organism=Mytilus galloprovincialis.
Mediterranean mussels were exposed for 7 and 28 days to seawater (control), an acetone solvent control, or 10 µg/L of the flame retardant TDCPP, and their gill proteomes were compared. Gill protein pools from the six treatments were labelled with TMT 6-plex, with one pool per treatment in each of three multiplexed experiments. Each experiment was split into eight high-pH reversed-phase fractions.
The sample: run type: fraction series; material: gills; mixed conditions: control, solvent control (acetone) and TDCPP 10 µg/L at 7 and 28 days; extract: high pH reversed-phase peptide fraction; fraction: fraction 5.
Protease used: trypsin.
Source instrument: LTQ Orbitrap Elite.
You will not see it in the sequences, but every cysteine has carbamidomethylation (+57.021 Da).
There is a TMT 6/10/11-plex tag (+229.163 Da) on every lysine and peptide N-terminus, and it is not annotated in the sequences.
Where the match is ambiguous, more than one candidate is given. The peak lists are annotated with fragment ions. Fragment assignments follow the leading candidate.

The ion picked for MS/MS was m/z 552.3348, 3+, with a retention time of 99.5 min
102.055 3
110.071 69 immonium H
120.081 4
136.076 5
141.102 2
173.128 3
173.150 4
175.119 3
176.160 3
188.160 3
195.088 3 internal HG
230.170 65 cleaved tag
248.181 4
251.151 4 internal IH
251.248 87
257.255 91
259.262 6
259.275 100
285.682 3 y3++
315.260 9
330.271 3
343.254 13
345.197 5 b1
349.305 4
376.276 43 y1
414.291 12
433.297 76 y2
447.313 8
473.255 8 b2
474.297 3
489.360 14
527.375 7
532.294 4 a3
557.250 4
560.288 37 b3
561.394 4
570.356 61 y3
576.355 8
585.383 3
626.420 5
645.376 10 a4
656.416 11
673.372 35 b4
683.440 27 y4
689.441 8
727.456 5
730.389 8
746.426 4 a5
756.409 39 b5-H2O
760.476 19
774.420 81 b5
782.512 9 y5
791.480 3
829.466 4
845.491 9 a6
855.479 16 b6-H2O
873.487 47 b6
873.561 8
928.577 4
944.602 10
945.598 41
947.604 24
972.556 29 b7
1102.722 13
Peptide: DQSLTVVIHGK
Reliability: almost certain
PTMs: only the fixed ones
Elemental formula: C68[13C]8H129N17[15N]2O21
Precursor error: +0.4 ppm
Backbone bonds with an ion: 10 of 10
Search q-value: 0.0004
Neutral mass: 1653.983 Da